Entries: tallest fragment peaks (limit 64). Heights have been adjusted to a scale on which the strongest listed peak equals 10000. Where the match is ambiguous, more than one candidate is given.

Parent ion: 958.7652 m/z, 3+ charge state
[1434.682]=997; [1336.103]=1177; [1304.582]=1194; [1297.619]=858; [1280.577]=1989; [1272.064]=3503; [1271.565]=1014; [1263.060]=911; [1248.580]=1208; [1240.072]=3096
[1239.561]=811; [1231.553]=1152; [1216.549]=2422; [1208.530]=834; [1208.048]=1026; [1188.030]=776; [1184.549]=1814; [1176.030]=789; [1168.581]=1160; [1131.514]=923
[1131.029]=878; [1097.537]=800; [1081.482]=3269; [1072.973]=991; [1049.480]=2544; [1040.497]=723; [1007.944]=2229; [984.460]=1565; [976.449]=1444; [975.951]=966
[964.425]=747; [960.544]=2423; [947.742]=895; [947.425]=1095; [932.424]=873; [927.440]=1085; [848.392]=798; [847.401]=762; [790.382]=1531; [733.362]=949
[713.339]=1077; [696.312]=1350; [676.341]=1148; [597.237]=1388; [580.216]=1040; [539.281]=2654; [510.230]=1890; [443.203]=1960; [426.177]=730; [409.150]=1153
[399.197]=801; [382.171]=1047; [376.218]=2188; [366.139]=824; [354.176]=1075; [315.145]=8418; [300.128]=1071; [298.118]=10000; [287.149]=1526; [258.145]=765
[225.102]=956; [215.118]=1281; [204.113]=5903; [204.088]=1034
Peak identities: y3 +TQK 376.218; y4 +Y 539.281; y5 +H 676.341; y6 +N 790.382; y7 +H[Carbamidomethyl] 984.460; y8 +L 1097.537; y9 +A 1168.581; y10 +E 1297.619; y11 +H 1434.682; y15 2+ 964.425; y16 2+ +S 1007.944; y17 2+ +F 1081.482; y18 2+ +V 1131.029; y19 2+ +N 1188.030; y20 2+ +G 1216.549; y21 2+ +Q 1280.577; b2 +WQ 315.145; b3 +Q 443.203; b6 +GNV 713.339; b8 +FS 947.425; y2-NH3 258.145; y15-CH4SO 2+ 932.424; y16-CH4SO 2+ 975.951; y17-CH4SO 2+ 1049.480; y17-NH3 2+ 1072.973; y20-CH4SO 2+ 1184.549; y20-NH3 2+ 1208.048; y21-CH4SO 2+ 1248.580; y21-H2O 2+ 1271.565; y21-NH3 2+ 1272.064; y22-NH3 2+ 1336.103; b2-NH3 298.118; b3-NH3 426.177; b5-NH3 597.237; b6-NH3 696.312; a2 287.149; internal QGN 300.128; internal QGNV 399.197; y16-CH4SO 2+ 13C 976.449
Hits: {"WQQGNVFSC[Carbamidomethyl]SVM[Oxidation]HEALH[Carbamidomethyl]NHYTQK": "45%", "WQQGNVFSC[Carbamidomethyl]SVM[Oxidation]HEALHNH[Carbamidomethyl]YTQK": "25%", "none of these": "30%"}
The peaks do not settle the modification site.

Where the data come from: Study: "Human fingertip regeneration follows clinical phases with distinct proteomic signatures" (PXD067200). The sample is from Homo sapiens. Conditions of this sample: material: wound fluid; clinical group: fingertip amputation wound; treatment: silicone finger cap. Digest: trypsin. Instrument of acquisition: Q Exactive HF.